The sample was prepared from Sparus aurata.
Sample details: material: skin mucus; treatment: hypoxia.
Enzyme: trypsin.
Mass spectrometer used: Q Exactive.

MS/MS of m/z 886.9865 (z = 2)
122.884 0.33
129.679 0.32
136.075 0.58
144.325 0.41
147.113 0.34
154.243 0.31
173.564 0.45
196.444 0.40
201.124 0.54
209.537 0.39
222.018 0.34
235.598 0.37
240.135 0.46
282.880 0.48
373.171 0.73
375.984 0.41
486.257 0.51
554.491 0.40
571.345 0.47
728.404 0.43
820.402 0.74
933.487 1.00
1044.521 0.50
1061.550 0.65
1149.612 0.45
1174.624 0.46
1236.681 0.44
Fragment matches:
y8	933.487
y7	820.402
internal SGLD	373.171
y9	1061.550
b2	201.124
b5	486.257
y9-NH3	1044.521
b3-H2O	240.135
y10	1174.624
y1	147.113
Candidates:
1) LSGLDLLQLTSQDLEK | very likely, 90%
Modified residues: none | Elemental formula: C77H133N19O28 | Calculated mass: 1771.9567 Da | Precursor mass error: +1.0 ppm | Bonds covered: 7 of 15 | Protein: Connector enhancer of kinase suppressor of Ras 1 (cnksr1, A0A671VAN0) | Residues: 33-48 | Protein's organism: Sparus aurata | Stretches of unproven order: L1-S2, G3-D5, T10-E15